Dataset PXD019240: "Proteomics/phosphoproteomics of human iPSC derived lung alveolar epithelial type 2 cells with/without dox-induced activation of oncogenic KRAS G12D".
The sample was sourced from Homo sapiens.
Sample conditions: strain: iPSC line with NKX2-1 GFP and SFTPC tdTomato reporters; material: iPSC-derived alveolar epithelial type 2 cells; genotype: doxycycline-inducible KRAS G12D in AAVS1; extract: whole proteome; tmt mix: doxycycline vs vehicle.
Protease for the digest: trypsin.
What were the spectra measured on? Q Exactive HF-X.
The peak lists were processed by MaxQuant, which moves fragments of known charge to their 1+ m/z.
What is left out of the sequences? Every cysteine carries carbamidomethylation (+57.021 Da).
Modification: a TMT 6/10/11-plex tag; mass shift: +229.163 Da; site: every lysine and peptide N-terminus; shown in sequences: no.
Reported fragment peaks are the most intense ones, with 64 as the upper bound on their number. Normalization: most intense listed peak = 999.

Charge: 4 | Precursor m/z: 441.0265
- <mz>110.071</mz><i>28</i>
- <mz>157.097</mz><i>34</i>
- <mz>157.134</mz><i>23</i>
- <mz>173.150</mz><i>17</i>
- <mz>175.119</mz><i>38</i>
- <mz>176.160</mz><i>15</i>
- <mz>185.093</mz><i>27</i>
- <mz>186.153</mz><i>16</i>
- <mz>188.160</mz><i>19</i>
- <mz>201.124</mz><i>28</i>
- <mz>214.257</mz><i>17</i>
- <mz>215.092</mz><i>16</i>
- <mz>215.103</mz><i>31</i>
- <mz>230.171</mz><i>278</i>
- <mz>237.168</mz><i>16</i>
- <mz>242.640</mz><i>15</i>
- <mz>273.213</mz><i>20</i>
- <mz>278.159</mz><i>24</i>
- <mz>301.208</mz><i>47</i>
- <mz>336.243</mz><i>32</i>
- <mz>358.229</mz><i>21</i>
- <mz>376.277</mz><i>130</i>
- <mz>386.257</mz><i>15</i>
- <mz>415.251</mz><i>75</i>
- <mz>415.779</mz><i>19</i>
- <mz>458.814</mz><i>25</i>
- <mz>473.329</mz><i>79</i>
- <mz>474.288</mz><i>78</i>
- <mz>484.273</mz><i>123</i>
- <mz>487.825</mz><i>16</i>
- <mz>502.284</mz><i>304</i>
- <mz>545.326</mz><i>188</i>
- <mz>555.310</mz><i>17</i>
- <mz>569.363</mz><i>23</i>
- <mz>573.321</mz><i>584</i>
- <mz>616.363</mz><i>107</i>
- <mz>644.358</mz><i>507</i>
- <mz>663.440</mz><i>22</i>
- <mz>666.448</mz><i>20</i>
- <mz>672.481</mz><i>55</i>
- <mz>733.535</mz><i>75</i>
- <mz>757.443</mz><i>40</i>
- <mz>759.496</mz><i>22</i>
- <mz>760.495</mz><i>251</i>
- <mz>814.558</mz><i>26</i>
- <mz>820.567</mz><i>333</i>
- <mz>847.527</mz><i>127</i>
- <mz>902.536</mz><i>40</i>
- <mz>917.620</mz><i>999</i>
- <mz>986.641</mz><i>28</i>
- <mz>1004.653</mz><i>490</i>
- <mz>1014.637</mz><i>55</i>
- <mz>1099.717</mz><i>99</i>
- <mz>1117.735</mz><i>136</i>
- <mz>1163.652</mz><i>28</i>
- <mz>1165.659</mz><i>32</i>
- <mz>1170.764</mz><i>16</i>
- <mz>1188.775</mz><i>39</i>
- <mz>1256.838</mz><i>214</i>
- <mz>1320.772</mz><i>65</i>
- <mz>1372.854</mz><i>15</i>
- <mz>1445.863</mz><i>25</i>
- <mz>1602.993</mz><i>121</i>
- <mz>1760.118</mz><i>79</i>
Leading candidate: AGGSAALSPSKK
Conf.: secure
Lower-ranked matches: -
Modified residues: only the fixed ones
Elemental formula: C69[13C]12H140N17[15N]3O22
Mass error: +0.2 ppm
Intensity explained: 74%
Cleavages seen: 11 of 11
Protein match: Histone H1.10 (H1-10, Q92522)
Position in protein: 24-35
Explained peaks: 157.097 [internal SP-CO] | 185.093 [internal SP] | 201.124 [internal LS] | 230.171 [cleaved tag] | 273.213 [a1] | 301.208 [b1] | 358.229 [b2] | 376.277 [y1] | 415.251 [b3] | 474.288 [a4] | 484.273 [b4-H2O] | 502.284 [b4] | 545.326 [a5] | 555.310 [b5-H2O] | 573.321 [b5] | 616.363 [a6] | 644.358 [b6] | 733.535 [y2] | 757.443 [b7] | 820.567 [y3] | 917.620 [y4] | 986.641 [y5-H2O] | 1004.653 [y5] | 1099.717 [y6-H2O] | 1117.735 [y6] | 1170.764 [y7-H2O] | 1188.775 [y7]